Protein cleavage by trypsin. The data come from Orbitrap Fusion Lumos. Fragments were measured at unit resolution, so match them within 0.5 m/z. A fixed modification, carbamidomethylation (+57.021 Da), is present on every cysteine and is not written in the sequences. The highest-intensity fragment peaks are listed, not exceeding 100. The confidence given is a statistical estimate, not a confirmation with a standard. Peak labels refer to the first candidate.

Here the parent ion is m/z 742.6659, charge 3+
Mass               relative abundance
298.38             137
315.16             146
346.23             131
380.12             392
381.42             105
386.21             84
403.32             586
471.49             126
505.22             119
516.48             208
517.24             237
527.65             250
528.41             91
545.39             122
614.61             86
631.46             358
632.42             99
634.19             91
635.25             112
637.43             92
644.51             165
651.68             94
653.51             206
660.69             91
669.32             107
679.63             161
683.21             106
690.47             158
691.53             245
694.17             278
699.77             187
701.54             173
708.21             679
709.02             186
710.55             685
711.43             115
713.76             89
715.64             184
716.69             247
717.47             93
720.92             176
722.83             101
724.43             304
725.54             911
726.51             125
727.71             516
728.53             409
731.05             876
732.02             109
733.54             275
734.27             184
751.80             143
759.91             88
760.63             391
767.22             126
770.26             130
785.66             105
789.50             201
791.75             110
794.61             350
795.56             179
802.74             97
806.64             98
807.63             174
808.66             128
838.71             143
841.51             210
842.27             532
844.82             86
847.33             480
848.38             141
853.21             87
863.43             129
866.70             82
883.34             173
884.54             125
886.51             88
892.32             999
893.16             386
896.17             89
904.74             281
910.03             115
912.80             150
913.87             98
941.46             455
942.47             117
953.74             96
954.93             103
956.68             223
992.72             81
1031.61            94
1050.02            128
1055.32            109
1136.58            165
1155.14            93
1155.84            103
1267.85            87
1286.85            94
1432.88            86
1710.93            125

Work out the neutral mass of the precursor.
Neutral mass: 2224.976 Da; formula: (m/z − 1.00728) × 3.

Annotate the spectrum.
m/z 346.23: y3
m/z 403.32: y4
m/z 516.48: y5
m/z 631.46: y6
m/z 794.61: y7
m/z 941.46: y8
m/z 471.49: y8^2
m/z 710.55: y12^2
m/z 759.91: y13^2
m/z 841.51: y14^2
m/z 892.32: y15^2
m/z 545.39: b4
m/z 1710.93: b13
m/z 708.21: b11-H2O^2 or b5
m/z 789.50: b6-H2O or b12-H2O^2
m/z 632.42: y6+i
m/z 795.56: y7+i
m/z 942.47: y8+i

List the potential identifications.
[+42.0106]-SWQTYVDSYLM[+15.9949]YDLGNGR
Confidence: 0.99
Competing matches: -

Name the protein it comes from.
Profilin (SELMODRAFT_148414, D8RML7), residues 2 to 19.